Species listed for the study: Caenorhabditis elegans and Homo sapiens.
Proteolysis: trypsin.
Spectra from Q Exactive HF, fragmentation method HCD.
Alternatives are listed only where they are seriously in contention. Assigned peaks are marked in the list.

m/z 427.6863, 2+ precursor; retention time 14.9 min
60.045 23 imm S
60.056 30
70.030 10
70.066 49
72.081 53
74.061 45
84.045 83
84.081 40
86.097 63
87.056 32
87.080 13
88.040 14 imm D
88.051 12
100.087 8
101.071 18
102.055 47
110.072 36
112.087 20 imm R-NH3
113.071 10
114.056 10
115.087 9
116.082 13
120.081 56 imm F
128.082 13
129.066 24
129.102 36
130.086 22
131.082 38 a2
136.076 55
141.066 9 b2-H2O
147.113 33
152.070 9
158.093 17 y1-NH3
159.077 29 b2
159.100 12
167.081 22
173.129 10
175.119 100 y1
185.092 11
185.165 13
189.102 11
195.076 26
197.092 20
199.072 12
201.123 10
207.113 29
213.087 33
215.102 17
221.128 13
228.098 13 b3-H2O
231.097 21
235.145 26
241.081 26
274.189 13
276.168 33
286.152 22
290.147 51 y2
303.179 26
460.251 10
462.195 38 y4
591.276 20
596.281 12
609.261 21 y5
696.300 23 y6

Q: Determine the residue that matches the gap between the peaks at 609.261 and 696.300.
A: The two peaks differ by 87.039; this matches serine (S), residue mass 87.032.

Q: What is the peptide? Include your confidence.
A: ASSFGDDR
P(correct): 0.99
Other candidates: none in contention